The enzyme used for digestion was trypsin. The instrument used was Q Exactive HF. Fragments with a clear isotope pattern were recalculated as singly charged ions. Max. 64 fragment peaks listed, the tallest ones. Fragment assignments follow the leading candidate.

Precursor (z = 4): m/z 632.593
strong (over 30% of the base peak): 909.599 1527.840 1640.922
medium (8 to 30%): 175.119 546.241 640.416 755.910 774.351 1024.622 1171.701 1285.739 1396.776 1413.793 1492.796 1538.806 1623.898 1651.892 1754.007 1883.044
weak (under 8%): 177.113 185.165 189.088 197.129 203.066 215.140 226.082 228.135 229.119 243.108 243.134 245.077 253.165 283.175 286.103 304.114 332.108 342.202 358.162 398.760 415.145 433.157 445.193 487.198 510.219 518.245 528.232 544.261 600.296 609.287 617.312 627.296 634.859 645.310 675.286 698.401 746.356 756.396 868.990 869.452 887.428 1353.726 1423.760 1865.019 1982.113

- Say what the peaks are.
  175.119 -> y1 | 640.416 -> y6 | 398.760 -> y7 2+ | 909.599 -> y8 | 1024.622 -> y9 | 1171.701 -> y10 | 1285.739 -> y11 | 1413.793 -> y12 | 1527.840 -> y13 | 1640.922 -> y14 | 1754.007 -> y15 | 1883.044 -> y16 | 1982.113 -> y17 | 189.088 -> b2 | 304.114 -> b3 | 433.157 -> b4 | 546.241 -> b5 | 645.310 -> b6 | 774.351 -> b7 | 887.428 -> b8 | 634.859 -> y11-NH3 2+ | 1396.776 -> y12-NH3 | 698.401 -> y12-H2O 2+ | 755.910 -> y13-NH3 2+ | 1623.898 -> y14-NH3 | 868.990 -> y15-NH3 2+ | 1865.019 -> y16-H2O | 286.103 -> b3-H2O | 415.145 -> b4-H2O | 528.232 -> b5-H2O | 627.296 -> b6-H2O | 518.245 -> a5 | 617.312 -> a6 | 746.356 -> a7 | 203.066 -> int. SD | 215.140 -> int. EL-CO | 228.135 -> int. IN | 229.119 -> int. VE | 243.108 -> int. NQ | 243.134 -> int. EL | 245.077 -> int. DE | 332.108 -> int. SDE | 342.202 -> int. ELV | 358.162 -> int. DEL | 445.193 -> int. SDEL

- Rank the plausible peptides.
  {"TSDELVEIINQNFDLRPGVIVR": 0.99}

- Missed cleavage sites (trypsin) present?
  No missed cleavages.